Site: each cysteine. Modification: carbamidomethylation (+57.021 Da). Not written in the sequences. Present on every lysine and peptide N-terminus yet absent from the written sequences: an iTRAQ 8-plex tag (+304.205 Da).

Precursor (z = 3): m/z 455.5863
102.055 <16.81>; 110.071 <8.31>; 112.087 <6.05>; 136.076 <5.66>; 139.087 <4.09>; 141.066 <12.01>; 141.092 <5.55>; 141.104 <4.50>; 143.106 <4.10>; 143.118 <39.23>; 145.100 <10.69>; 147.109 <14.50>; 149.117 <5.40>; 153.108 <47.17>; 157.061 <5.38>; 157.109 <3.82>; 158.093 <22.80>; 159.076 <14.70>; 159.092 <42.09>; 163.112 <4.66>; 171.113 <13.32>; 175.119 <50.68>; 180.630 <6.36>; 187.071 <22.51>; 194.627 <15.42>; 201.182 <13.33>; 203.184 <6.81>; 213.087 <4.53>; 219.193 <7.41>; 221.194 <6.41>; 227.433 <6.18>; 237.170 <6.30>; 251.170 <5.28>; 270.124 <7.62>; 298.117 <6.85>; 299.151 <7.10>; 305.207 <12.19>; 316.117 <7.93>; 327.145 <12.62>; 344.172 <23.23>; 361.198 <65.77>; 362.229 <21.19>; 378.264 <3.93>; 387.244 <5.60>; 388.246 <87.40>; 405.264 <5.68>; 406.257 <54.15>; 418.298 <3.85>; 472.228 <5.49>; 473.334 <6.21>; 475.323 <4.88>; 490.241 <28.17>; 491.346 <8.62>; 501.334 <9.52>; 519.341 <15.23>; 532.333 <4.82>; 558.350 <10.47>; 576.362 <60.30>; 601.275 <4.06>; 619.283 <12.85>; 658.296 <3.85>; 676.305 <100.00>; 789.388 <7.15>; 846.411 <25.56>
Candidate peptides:
* TLGLGEEWR | 99%
Mods: only the fixed ones | Chemical formula: C54[13C]7H97N16[15N]O18 | Calculated mass: 1363.7403 Da | Cleavages seen: 8 of 8 | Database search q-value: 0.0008 | Protein match: Procollagen-lysine,2-oxoglutarate 5-dioxygenase 3 (PLOD3, A0A8C2RKA0) | Neutral mass: 1363.737 Da | Stretches of unproven order: none
Fragment assignments: imm. E 102.06 | imm. R-NH3 112.09 | LG-CO internal 143.12 | y1-H2O+ 157.11 | y1-NH3+ 158.09 | GE-CO internal 159.08 | imm. W 159.09 | LG internal 171.11 | y1+ 175.12 | GE internal 187.07 | GEE internal 316.12 | y2-NH3+ 344.17 | y2+ 361.20 | a1+ 378.26 | b1+ 406.26 | y3-H2O+ 472.23 | y3+ 490.24 | a2+ 491.35 | b2-H2O+ 501.33 | b2+ 519.34 | b3-H2O+ 558.35 | b3+ 576.36 | y4-H2O+ 601.28 | y4+ 619.28 | y5-H2O+ 658.30 | y5+ 676.31 | y6+ 789.39 | y7+ 846.41

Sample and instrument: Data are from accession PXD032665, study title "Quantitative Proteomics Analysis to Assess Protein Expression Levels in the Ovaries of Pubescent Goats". Sample: Capra hircus. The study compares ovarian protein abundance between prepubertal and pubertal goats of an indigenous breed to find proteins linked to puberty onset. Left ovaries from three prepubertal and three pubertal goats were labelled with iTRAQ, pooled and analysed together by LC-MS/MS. Sample details: strain: Anhui white goat; material: ovary; itraq mix: prepubertal and pubertal ovaries. The enzyme used for digestion was trypsin. Mass spectrometer used: Q Exactive HF.